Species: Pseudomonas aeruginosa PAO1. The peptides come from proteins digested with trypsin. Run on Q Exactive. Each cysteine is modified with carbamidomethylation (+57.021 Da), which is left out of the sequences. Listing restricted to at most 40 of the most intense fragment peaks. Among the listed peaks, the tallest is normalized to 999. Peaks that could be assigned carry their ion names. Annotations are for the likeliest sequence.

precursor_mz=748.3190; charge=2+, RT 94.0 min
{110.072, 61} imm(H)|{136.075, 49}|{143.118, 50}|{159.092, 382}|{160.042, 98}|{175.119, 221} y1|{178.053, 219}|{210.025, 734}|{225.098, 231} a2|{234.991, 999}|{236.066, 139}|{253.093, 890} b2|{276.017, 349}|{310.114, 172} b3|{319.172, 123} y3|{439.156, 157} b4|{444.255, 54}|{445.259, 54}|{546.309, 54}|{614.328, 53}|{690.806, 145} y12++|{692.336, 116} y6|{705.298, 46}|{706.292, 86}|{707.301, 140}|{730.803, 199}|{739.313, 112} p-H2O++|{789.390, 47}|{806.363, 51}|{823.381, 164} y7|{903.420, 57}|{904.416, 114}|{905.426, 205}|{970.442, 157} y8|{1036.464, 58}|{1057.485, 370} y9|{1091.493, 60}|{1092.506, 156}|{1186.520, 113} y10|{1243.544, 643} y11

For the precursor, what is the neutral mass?
It comes to 1494.623 Da, via (m/z − 1.00728) × 2.

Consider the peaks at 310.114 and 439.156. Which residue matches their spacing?
The residue mass of glutamate (E) is 129.043, which matches the gap of 129.042.

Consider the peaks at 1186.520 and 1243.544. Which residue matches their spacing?
The separation is 57.024, consistent with glycine (G) at residue mass 57.021.

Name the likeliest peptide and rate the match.
DHGESFMMLESGR
Est. probability: 99%

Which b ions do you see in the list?
b2, b3 and b4.

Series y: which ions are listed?
y1, y3, y6, y7, y8, y9, y10, y11 and y12.

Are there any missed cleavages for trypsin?
No missed sites.

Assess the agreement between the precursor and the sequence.
theoretical_mz=748.3189; error=+0.2 ppm.